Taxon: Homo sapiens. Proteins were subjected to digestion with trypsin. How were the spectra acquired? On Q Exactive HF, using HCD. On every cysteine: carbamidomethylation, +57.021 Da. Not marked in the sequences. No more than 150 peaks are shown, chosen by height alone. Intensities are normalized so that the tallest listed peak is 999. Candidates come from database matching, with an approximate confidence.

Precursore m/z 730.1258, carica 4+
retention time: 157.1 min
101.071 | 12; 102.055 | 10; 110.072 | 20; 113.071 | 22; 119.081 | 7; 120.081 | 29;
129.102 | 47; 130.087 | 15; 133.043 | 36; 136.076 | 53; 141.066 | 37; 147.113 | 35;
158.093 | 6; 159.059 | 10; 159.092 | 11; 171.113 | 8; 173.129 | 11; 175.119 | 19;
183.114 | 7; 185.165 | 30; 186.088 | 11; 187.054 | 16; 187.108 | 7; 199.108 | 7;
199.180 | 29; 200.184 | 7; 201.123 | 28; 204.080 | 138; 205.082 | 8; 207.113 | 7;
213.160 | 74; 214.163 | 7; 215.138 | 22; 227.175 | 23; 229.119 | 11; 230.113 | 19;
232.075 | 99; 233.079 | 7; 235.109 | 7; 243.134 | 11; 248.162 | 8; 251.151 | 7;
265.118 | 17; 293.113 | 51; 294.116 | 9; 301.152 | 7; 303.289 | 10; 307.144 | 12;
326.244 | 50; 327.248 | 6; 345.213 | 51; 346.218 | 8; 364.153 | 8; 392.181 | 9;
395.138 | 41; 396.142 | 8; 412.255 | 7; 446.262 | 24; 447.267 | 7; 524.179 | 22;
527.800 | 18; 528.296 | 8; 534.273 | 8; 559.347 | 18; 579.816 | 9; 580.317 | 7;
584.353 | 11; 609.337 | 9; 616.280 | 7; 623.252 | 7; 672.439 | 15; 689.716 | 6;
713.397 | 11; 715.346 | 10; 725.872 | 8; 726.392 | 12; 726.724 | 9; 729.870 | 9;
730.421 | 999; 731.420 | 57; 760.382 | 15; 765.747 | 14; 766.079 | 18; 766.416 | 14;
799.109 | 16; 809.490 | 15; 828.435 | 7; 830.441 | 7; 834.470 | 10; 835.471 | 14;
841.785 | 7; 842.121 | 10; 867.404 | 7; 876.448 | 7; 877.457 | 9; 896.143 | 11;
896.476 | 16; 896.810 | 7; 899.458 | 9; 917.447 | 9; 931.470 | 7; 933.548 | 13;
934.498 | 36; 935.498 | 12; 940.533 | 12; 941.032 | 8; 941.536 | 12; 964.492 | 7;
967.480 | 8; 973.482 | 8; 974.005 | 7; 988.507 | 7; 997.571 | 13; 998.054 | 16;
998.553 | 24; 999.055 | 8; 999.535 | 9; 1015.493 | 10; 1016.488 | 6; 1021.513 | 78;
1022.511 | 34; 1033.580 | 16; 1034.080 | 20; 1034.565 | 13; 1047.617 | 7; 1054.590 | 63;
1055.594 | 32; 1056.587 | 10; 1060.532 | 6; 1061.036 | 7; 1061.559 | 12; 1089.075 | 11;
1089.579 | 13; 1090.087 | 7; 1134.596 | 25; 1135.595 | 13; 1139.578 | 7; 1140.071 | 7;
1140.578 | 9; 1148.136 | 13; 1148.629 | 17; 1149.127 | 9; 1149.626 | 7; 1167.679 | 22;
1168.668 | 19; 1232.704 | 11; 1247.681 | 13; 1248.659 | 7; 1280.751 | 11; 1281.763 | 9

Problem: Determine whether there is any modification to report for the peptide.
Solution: Yes, it is modified: deamidation on N9.

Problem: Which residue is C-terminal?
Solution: Lysine (K).

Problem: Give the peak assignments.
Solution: 101.071 is imm Q, 102.055 is imm E, 110.072 is imm H, 129.102 is y1-H2O, 130.087 is y1-NH3, 133.043 is a1, 136.076 is imm Y, 147.113 is y1, 159.092 is imm W, 171.113 is internal-IG, 173.129 is internal-VT-CO, 183.114 is internal-VT-H2O, 185.165 is internal-VL-CO, 199.108 is internal-TP, 199.180 is internal-LI-CO, 200.184 is internal-LI-CO isotope, 201.123 is internal-VT, 204.080 is a2, 205.082 is a2 isotope, 207.113 is internal-AY-CO, 213.160 is internal-VL, 214.163 is internal-VL isotope, 215.138 is internal-LT, 227.175 is internal-LI, 229.119 is internal-EV, 230.113 is internal-TQ, 232.075 is b2, 233.079 is b2 isotope, 235.109 is internal-AY, 248.162 is y2, 251.151 is internal-HI, 265.118 is internal-YE-CO, 293.113 is internal-YE, 294.116 is internal-YE isotope, 301.152 is internal-TQA, 326.244 is internal-VLI, 327.248 is internal-VLI isotope, 345.213 is y3, 346.218 is y3 isotope, 364.153 is internal-AYE, 392.181 is internal-YEV, 395.138 is b3, 396.142 is b3 isotope, 446.262 is y4, 447.267 is y4 isotope, 524.179 is b4, 527.800 is y10^2+, 559.347 is y5, 623.252 is b5, 672.439 is y6, 725.872 is parent-NH3^4+, 765.747 is y21^3+, 766.079 is y21^3+ isotope, 766.416 is y21^3+ 2nd isotope, 809.490 is y7, 841.785 is y23^3+, 842.121 is y23^3+ isotope, 867.404 is b15-NH3^2+, 896.143 is y24^3+, 896.476 is y24^3+ isotope, 896.810 is y24^3+ 2nd isotope, 940.533 is y17^2+, 941.032 is y17^2+ isotope, 941.536 is y17^2+ 2nd isotope, 997.571 is y9, 998.054 is y18^2+, 998.553 is y18^2+ isotope, 999.055 is y18^2+ 2nd isotope, 1033.580 is y19^2+, 1034.080 is y19^2+ isotope, 1054.590 is y10, 1055.594 is y10 isotope, 1089.075 is y20-NH3^2+, 1089.579 is y20-NH3^2+ isotope, 1090.087 is y20-NH3^2+ 2nd isotope, 1148.136 is y21^2+, 1148.629 is y21^2+ isotope, 1149.127 is y21^2+ 2nd isotope, 1149.626 is y21^2+ 3rd isotope, 1167.679 is y11, 1280.751 is y12, 1281.763 is y12 isotope

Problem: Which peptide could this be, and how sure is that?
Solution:
1) CAYEVTQAN(deam)GKWEVLIGSTHILTPTK 0.95

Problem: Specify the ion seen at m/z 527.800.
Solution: Peak at m/z 527.800, assigned y10^2+: the last 10 residues (GSTHILTPTK), charge 2+.

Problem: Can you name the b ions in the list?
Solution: b2, b3, b4 and b5.